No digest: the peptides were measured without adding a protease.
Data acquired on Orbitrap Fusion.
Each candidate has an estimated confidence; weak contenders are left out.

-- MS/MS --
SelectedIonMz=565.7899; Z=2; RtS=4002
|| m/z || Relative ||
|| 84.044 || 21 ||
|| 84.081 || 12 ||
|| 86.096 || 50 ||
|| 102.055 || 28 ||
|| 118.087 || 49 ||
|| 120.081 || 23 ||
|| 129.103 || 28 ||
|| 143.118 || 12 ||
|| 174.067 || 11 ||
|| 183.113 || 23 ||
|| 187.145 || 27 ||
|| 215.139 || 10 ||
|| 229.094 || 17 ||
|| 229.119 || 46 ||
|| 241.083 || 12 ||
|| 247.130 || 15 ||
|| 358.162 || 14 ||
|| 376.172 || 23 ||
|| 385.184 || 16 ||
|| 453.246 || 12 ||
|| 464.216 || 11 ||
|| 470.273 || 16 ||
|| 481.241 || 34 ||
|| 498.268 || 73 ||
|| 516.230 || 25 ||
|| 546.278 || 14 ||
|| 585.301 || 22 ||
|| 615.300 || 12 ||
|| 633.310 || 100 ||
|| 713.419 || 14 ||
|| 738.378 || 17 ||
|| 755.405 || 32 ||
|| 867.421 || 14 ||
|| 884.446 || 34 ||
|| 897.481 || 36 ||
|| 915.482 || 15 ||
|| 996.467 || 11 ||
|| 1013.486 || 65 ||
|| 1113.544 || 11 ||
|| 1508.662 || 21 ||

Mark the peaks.
imm. E-H2O = 84.044, imm. L/I = 86.096, imm. E = 102.055, y1 = 118.087, a2 = 129.103, NN internal = 229.094, y2-H2O = 229.119, y2 = 247.130, y3-H2O = 358.162, y3 = 376.172, b4 = 385.184, a5 = 470.273, b5-NH3 = 481.241, b5 = 498.268, y5 = 546.278, b6 = 585.301, y6-H2O = 615.300, y6 = 633.310, b8-NH3 = 738.378, b8 = 755.405, b9-NH3 = 867.421, b9 = 884.446, b10-NH3 = 996.467, b10 = 1013.486

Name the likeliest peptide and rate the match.
GVNNISGIEEV
Est. probability: 99%